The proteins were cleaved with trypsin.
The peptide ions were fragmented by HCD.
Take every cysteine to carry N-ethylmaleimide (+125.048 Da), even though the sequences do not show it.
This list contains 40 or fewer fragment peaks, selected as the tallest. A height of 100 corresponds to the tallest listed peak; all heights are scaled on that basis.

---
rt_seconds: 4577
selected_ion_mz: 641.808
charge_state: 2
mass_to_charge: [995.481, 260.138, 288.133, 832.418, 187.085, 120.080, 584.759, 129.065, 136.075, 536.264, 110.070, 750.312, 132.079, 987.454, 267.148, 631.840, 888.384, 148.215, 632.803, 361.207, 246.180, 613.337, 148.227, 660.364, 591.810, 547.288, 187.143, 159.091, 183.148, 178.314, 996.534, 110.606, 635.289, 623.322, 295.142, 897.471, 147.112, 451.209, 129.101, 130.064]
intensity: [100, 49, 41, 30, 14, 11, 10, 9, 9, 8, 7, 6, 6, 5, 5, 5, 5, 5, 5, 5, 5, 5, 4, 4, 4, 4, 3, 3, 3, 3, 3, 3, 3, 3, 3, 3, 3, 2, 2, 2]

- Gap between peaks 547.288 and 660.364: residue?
  With a residue mass of 113.084, leucine or isoleucine (L/I) matches the gap of 113.076.

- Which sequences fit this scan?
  {"TWYGDLWDVK": 0.99}

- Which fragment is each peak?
  129.101 y1-H2O, 136.075 immonium Y, 147.112 y1, 159.091 immonium W, 246.180 y2, 260.138 a2, 288.133 b2, 361.207 y3, 547.288 y4, 632.803 precursor-H2O++, 660.364 y5, 832.418 y7, 995.481 y8

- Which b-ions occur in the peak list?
  b2.

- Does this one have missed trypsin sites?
  No missed cleavages.